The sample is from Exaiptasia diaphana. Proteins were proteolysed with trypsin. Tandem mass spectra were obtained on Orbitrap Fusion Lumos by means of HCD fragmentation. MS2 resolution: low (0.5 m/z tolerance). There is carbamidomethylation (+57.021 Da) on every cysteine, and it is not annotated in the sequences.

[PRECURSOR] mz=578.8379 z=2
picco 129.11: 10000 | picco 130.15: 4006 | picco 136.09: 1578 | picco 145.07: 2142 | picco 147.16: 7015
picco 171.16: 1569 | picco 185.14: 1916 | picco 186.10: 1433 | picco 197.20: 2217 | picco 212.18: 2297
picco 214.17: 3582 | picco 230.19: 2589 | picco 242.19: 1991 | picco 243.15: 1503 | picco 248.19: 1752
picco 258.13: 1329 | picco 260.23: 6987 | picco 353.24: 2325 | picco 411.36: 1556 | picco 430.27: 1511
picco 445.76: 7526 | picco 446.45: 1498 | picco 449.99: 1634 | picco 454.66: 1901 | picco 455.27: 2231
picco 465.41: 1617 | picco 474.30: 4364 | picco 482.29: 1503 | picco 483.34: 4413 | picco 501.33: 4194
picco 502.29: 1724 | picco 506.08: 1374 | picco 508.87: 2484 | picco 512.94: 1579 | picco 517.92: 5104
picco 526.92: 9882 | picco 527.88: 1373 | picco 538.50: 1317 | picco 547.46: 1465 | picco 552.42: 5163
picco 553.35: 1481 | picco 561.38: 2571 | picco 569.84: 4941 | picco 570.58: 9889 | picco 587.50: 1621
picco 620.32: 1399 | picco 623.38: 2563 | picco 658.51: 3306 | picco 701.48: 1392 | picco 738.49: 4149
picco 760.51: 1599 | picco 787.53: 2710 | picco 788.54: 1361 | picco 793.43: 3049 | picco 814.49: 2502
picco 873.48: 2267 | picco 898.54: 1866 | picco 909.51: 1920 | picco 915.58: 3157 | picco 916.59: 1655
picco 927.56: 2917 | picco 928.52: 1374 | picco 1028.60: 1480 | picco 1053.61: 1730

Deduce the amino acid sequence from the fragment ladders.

The 2+ precursor ion, m/z 578.8379, has neutral mass 1155.661 Da.

We read the y series from the C-terminus, starting from water plus a proton (19.018):
y1 147.16: +128.14 = K/Q
y ion 474.30: +327.14 = a gap, not read here
y ion 587.50: +113.20 = L/I
y ion 658.51: +71.01 = A
y ion 787.53: +129.02 = E
y ion 915.58: +128.05 = K/Q
y ion 1028.60: +113.02 = L/I
How far from the last y ion to MH+? 128.07 = K/Q

Combined: (K/Q)L(K/Q)EAL<327.14>(K/Q). These steps give only the mass of each gap. L stands for leucine or isoleucine, which have the same mass.

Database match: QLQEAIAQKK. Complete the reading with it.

327.14: AQK, 327.191 by calculation
The whole peptide comes to 1155.661 Da, against 1155.661 measured.

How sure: 99%
Peak annotations: [(147.16, "y1 +K"), (474.30, "y4 +AQK"), (587.50, "y5 +I"), (658.51, "y6 +A"), (787.53, "y7 +E"), (915.58, "y8 +Q"), (1028.60, "y9 +L"), (242.19, "b2 +QL"), (129.11, "y1-H2O"), (898.54, "y8-NH3"), (353.24, "b3-NH3"), (482.29, "b4-NH3"), (214.17, "a2"), (506.08, "b9^2+ or y9-H2O^2+"), (569.84, "prec-H2O^2+"), (788.54, "y7 iso1"), (916.59, "y8 iso1")]